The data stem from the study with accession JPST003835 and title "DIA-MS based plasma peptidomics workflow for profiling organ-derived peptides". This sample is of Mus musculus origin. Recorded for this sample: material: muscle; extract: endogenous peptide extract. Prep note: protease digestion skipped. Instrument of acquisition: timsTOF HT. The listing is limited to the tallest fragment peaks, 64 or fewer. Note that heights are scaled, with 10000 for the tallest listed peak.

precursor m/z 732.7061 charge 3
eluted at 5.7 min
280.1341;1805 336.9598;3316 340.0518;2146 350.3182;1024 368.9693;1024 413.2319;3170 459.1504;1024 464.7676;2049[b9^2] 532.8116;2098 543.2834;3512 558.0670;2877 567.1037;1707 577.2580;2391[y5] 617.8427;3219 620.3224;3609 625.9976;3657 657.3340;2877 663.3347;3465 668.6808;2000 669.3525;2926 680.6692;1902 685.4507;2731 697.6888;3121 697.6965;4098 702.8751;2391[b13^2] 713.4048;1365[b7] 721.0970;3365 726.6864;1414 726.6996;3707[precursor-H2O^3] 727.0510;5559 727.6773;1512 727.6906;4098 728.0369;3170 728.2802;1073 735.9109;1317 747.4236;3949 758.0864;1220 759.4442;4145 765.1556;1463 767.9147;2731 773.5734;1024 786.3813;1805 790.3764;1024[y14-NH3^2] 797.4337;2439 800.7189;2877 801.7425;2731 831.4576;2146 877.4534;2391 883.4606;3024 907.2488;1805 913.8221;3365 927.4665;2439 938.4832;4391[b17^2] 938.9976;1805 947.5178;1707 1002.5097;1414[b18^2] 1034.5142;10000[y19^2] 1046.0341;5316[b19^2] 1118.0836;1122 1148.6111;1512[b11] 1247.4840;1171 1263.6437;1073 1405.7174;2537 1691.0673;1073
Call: KSQGAQLKSYGQQKSQQQSS [0.90]
Mods: none | Molecular formula: C90H150N30O34 | Error: +1.5 ppm | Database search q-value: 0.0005 | Order taken from the database: S2-L7, K8-S9, Y10-G11, K14-S15